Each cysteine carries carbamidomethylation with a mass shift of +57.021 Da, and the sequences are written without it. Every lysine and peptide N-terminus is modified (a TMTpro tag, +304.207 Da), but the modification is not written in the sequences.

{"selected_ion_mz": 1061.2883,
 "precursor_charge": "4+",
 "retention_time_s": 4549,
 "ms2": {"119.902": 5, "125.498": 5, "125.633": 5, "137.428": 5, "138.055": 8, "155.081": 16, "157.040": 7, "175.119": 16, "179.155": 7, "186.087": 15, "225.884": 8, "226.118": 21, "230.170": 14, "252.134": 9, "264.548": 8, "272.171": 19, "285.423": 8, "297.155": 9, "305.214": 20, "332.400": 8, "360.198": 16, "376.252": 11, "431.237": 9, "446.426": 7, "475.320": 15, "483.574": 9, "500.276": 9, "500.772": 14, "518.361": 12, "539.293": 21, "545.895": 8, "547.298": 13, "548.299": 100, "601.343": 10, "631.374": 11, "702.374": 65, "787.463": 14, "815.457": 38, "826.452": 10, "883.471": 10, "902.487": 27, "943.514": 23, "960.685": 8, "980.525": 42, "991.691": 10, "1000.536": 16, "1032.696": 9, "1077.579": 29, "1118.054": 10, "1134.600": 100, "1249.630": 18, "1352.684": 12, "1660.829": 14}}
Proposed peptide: AGDPGLQGPAGAPGEKGEPGDDGPSGLDGPPGPQGLAGQR
Match probability: 0.90
Monoisotopic mass: 4241.1234 Da | Precursor error: +0.2 ppm | Intensity explained: 73% | Observed mass: 4241.124 Da | Order taken from the database: G2-D3, P4-G5, P9-D22, G23-L27, P33-Q34, G35-L36, G38-Q39
Marked peaks: 155.081 is internal-PG, 175.119 is y1, 186.087 is internal-QG, 226.118 is internal-PQ, 252.134 is internal-GPP, 297.155 is internal-PAGA, 305.214 is whole tag, 360.198 is y3, 376.252 is b1, 431.237 is y4, 539.293 is y11++, 548.299 is b3, 601.343 is y6, 702.374 is b5, 787.463 is a6, 815.457 is b6, 826.452 is y8, 883.471 is y9, 902.487 is internal-PGEKGE, 943.514 is b7, 980.525 is y10, 1000.536 is b8, 1077.579 is y11, 1134.600 is y12, 1249.630 is y13, 1660.829 is y18

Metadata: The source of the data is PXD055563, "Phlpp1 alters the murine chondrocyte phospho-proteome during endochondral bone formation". The sample originates from Mus musculus. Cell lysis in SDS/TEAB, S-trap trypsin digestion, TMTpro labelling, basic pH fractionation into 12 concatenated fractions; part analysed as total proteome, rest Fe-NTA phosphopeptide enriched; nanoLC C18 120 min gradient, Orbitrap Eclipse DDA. Recorded for this sample: material: chondrocytes; extract: total protein (unenriched); fraction: 04. The enzyme used for digestion was trypsin.